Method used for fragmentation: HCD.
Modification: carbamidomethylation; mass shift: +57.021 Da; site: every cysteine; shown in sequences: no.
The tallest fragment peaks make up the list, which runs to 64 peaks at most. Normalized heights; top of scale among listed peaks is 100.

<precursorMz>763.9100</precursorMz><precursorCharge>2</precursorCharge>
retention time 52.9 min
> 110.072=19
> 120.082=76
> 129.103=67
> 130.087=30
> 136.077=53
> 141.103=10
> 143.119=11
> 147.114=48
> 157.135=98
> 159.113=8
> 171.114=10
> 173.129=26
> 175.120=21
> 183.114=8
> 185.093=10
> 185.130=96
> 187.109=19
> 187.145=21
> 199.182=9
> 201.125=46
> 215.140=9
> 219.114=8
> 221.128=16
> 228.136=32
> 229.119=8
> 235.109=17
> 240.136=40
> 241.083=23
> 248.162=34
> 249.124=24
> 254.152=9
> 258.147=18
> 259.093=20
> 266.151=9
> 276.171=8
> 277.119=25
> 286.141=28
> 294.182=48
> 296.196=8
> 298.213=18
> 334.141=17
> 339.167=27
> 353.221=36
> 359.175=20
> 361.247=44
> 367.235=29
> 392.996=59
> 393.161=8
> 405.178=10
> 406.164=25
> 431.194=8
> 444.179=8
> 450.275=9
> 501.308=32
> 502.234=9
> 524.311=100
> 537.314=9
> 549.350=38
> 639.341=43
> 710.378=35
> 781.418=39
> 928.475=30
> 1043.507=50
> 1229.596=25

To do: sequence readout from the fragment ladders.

The precursor has m/z 763.9100 and charge 2+, which gives a neutral mass of 1525.805 Da.

y ions: C-terminus first, starting mass water plus a proton (19.018):
y1 147.114: +128.096 = K
y2 248.162: +101.048 = T
y3 361.247: +113.085 = L/I
y4 524.311: +163.064 = Y
y5 639.341: +115.030 = a mass that would fit D
y6 710.378: +71.037 = A
y7 781.418: +71.040 = A
y8 928.475: +147.057 = F
y9 1043.507: +115.032 = D
y ion 1229.596: +186.089 = tentatively W, or S + V, order unknown
Going from the last y ion to the whole peptide (MH+): 297.22 = a gap, not read here

b ladder, starting at 1.007 for a proton, read from the N-terminus:
b2 185.130: +184.123 = tentatively A + L/I, order unknown
b3 298.213: +113.083 = L/I

Combined: [184.123 Da]L[186.089 Da]DFAA[115.030 Da]YLTK. These steps give only the mass of each gap. Leu and Ile weigh the same, so both are written L.

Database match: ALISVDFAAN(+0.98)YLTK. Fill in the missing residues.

AL weighs 184.121, for the gap of 184.123.
SV weighs 186.100, for the gap of 186.089.
N(+0.98) weighs 115.027, for the gap of 115.030.
Peptide mass: 1525.803 Da (calculated).

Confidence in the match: confident, 99%
Annotation: Imm-F = 120.082, y1-H2O = 129.103, y1-NH3 = 130.087, Imm-Y = 136.077, y1 = 147.114, a2 = 157.135, internal SV-CO = 159.113, internal IS-CO = 173.129, internal IS-H2O = 183.114, b2 = 185.130, internal SV = 187.109, internal LT-CO = 187.145, internal IS = 201.125, internal LT = 215.140, internal FA = 219.114, y2 = 248.162, b3 = 298.213, internal DFA = 334.141, y3 = 361.247, b4-H2O = 367.235, internal DFAA = 405.178, y4 = 524.311, y5 = 639.341, y6 = 710.378, y7 = 781.418, y8 = 928.475, y9 = 1043.507, y11 = 1229.596